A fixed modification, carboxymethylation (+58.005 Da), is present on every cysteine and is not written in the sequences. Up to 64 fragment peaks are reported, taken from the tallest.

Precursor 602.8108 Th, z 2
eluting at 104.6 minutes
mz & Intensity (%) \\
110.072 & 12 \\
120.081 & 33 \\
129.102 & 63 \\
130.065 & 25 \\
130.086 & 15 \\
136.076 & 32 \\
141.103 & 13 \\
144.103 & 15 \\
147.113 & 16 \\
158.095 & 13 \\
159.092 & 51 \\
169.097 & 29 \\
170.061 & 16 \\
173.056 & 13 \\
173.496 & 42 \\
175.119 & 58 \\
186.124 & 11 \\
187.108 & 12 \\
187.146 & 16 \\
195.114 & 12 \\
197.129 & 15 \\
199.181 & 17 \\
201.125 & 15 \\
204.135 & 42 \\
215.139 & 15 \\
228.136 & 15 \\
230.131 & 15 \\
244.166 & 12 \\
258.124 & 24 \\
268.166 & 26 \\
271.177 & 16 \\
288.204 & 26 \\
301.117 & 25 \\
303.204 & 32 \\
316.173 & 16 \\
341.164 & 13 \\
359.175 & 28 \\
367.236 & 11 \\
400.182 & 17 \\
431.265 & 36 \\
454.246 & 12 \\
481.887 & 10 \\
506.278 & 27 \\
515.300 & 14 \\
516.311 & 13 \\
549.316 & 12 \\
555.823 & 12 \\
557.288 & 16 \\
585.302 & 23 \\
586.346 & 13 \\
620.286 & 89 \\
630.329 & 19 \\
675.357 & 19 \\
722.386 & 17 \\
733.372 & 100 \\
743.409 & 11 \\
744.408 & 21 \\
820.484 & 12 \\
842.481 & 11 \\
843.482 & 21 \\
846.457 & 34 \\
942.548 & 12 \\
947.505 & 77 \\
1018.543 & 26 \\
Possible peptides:
#1 WATIIGQCVR (99%)
Modified residues: only the fixed ones; Elemental formula: C53H85N15O15S; Precursor error: +0.0 ppm; Cleavages seen: 6 of 9; From protein: Serine protease FAM111A (FAM111A, Q96PZ2); Protein's organism: Homo sapiens; Measured neutral mass: 1203.607 Da; Residues whose order the peaks leave open: G6-V9
Explained peaks:
158.095: y1-NH3
159.092: imm. W
175.119: y1
230.131: a2
258.124: b2
341.164: b3-H2O
359.175: b3
454.246: b4-H2O
620.286: y5
733.372: y6
846.457: y7
947.505: y8
1018.543: y9

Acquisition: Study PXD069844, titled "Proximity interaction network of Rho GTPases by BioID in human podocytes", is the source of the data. The sample was prepared from Homo sapiens. Doxycycline-induced BirA-Rho GTPase, 50 uM biotin 16 h, RIPA lysis, streptavidin pulldown, gel stacking band, trypsin digestion, nanoLC 3 h gradient, Orbitrap Fusion HCD, Mascot search. The digesting enzyme was trypsin. Mass spectrometer: Orbitrap Fusion.